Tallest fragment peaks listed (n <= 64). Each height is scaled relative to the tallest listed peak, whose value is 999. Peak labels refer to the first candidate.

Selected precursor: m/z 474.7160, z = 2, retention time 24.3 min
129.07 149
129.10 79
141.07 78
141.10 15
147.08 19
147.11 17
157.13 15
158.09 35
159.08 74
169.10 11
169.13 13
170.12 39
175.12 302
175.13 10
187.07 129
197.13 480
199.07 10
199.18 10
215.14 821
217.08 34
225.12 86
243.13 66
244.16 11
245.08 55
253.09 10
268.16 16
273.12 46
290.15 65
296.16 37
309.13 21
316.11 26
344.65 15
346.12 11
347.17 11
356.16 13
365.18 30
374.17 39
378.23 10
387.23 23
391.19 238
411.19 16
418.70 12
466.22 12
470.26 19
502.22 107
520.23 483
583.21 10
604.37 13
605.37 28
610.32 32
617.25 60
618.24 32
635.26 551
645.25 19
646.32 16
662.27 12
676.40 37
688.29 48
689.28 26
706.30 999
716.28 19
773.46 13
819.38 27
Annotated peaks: y1 at 175.12, y2 at 290.15, y3 at 391.19, y4 at 520.23, y5 at 635.26, y6 at 706.30, y7 at 819.38, b2 at 243.13, y1-NH3 at 158.09, y2-NH3 at 273.12, y3-NH3 at 374.17, y4-H2O at 502.22, y5-H2O at 617.25, y5-NH3 at 618.24, y5-H2O++ at 309.13, y6-H2O at 688.29, y6-H2O++ at 344.65, b2-H2O at 225.12, b3-H2O at 296.16, b4-H2O at 411.19, a2 at 215.14, internal AD-CO at 159.08, internal AD at 187.07, internal TD-H2O at 199.07, internal TD at 217.08, internal DE at 245.08, internal ADE at 316.11, internal DET at 346.12
Rank 1: EIADETDR, 0.99
Mods: none | Calculated mass: 947.4196 Da | Explained intensity: 77% | Stretches of unproven order: none

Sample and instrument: Organism of origin: Marchantia polymorpha. Protease: trypsin. Mass spectrometer Orbitrap Exploris 480, fragmentation HCD.